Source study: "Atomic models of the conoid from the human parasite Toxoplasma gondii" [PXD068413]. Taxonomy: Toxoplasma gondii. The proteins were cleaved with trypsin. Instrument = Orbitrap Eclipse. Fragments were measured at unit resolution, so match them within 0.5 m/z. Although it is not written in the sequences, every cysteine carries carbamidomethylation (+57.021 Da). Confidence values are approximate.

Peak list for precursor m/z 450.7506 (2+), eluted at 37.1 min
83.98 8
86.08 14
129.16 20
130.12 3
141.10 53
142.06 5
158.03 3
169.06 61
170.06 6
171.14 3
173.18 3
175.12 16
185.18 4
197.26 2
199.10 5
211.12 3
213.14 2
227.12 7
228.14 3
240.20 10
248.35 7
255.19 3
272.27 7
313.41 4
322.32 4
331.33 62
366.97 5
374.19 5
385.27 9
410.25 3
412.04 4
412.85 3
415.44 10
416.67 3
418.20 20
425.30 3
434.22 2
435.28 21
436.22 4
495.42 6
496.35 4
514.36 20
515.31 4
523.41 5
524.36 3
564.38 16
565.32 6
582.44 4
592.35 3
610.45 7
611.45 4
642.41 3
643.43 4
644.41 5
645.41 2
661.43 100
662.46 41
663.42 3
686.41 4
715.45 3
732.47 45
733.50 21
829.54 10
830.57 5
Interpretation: APAPEFLR
Confidence: 99%
Alternative assignments: -
Elemental formula: C42H65N11O11
Error: +0.2 ppm
Intensity explained: 69%
Bonds covered: 6 of 7
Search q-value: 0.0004
Residues whose order the peaks leave open: F6-L7
Marked peaks:
175.12 y1
435.28 y3
564.38 y4
661.43 y5
331.33 y5(2+)
732.47 y6
829.54 y7
415.44 y7(2+)
169.06 b2
240.20 b3
643.43 y5-18
644.41 y5-17
715.45 y6-17
141.10 a2
86.08 imm. L/I
436.22 y3 iso1
565.32 y4 iso1
645.41 y5-17 iso1
662.46 y5 iso1
733.50 y6 iso1
830.57 y7 iso1